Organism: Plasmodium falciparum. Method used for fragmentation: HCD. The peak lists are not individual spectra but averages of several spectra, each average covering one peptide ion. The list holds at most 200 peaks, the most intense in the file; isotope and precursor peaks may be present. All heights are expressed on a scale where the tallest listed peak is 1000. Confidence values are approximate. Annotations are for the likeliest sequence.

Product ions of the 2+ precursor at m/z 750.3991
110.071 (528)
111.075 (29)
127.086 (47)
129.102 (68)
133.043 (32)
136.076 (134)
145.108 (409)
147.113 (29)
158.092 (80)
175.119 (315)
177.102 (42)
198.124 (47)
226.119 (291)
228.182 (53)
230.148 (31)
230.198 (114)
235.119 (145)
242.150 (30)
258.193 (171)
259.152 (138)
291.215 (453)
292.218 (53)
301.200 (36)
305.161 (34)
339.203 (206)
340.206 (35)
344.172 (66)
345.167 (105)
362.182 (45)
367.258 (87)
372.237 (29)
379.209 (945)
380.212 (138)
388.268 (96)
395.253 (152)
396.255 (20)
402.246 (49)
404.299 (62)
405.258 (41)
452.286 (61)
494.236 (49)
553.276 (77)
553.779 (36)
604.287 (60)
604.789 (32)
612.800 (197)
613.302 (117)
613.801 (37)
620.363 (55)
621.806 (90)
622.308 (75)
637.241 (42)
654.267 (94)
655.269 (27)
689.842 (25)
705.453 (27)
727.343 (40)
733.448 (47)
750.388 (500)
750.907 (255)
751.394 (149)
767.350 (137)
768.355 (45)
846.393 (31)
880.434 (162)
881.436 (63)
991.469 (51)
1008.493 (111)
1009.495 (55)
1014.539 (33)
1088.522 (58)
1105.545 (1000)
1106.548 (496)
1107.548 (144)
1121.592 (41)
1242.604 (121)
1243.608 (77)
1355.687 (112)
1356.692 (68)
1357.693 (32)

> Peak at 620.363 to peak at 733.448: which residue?
Here the gap is 113.085, a match for leucine or isoleucine (L/I) with its residue mass of 113.084.

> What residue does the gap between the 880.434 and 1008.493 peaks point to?
The two peaks differ by 128.059; this matches glutamine (Q), residue mass 128.059.

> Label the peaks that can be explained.
175.12 [y1 +R], 379.21 [y3 +GF], 494.24 [y4 +D], 654.27 [y5 +C[Carbamidomethyl]], 767.35 [y6 +I], 880.43 [y7 +I], 1008.49 [y8 +Q], 1105.55 [y9 +P], 553.28 [y9(2+)], 1242.60 [y10 +H], 621.81 [y10(2+)], 258.19 [b1 +[iTRAQ4plex]-I], 395.25 [b2 +H], 620.36 [b4 +PQ], 733.45 [b5 +I], 1121.59 [b8 +IC[Carbamidomethyl]D], 158.09 [y1-NH3], 305.16 [y2-NH3], 362.18 [y3-NH3], 637.24 [y5-NH3], 991.47 [y8-NH3], 1088.52 [y9-NH3], 612.80 [y10-H2O(2+)], 230.20 [a1], 367.26 [a2], 705.45 [a5], 750.39 [precursor(2+)], 198.12 [int(PQ-CO)], 226.12 [int(PQ)], 235.12 [int(HP)], 242.15 [int(QI)], 339.20 [int(PQI)], 452.29 [int(PQII)], 727.34 [int(PQIIC[Carbamidomethyl]D)], 110.07 [immonium H], 133.04 [immonium C(cam)], 145.11 [intact tag], 111.08 [immonium H isotope], 340.21 [int(PQI) isotope], 380.21 [y3 isotope], 396.26 [b2 isotope], 553.78 [y9(2+) isotope], 613.30 [y10-H2O(2+) isotope], 613.80 [y10-H2O(2+) 2nd isotope], 622.31 [y10(2+) isotope], 655.27 [y5 isotope], 768.36 [y6 isotope], 881.44 [y7 isotope], 1009.50 [y8 isotope], 1106.55 [y9 isotope], 1107.55 [y9 2nd isotope], 1243.61 [y10 isotope]

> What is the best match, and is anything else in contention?
[iTRAQ4plex]-IHPQIIC[Carbamidomethyl]DGFR
Reliability: 99%